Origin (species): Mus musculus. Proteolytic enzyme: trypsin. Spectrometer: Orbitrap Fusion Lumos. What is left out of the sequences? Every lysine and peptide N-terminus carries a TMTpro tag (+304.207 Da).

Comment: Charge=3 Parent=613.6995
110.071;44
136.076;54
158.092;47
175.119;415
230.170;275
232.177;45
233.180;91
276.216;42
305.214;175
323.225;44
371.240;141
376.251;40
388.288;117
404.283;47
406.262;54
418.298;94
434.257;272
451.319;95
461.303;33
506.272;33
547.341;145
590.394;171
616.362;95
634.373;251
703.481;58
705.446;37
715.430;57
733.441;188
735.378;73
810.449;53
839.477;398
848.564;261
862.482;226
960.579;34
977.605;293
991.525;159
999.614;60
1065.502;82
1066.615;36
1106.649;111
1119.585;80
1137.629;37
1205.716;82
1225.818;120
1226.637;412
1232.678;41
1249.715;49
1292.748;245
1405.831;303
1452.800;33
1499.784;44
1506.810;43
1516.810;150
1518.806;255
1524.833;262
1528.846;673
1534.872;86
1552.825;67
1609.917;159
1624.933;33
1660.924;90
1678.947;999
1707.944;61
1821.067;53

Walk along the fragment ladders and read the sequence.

A neutral mass of 1838.077 Da follows from the precursor at m/z 613.6995 with charge 3+.

Reading from the C-terminal end, the y series starts at water plus a proton (19.018):
y1 175.119: +156.101 = R
y 848.564: +673.445 = an unread stretch
y 977.605: +129.041 = E
y 1106.649: +129.044 = E
y 1205.716: +99.067 = V
y 1292.748: +87.032 = S
y 1405.831: +113.083 = L/I
Difference between MH+ and the last y ion: 433.25 = E with the terminal +304.21

From a start of one proton (1.007), the b ions read from the N-terminal end:
b1 434.257: +433.250 = E with the terminal +304.21
b2 547.341: +113.084 = L/I
b3 634.373: +87.032 = S
b4 733.441: +99.068 = V
b5 862.482: +129.041 = E
b6 991.525: +129.043 = E
b7 1119.585: +128.060 = Q
b8 1232.678: +113.093 = L/I
Whole peptide (MH+, less water) minus the last b ion: 588.40 = possibly K(+304.21) + R

Given the precursor mass, the b ion at 1232.678 and the y ion at 175.119 break bonds that are 432.29 apart: K(+304.21)

The sequence assigned to this spectrum is ELSVEEQIKR, and its computed mass is 1838.076 Da. Telling L from I takes more than these masses.

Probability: 99%
Fragment annotation: 158.092 = y1-NH3, 175.119 = y1, 305.214 = whole tag, 406.262 = a1, 434.257 = b1, 547.341 = b2, 590.394 = y2-NH3, 616.362 = b3-H2O, 634.373 = b3, 703.481 = y3-NH3, 705.446 = a4, 715.430 = b4-H2O, 733.441 = b4, 848.564 = y4, 862.482 = b5, 960.579 = y5-NH3, 977.605 = y5, 991.525 = b6, 1106.649 = y6, 1119.585 = b7, 1205.716 = y7, 1232.678 = b8, 1292.748 = y8, 1405.831 = y9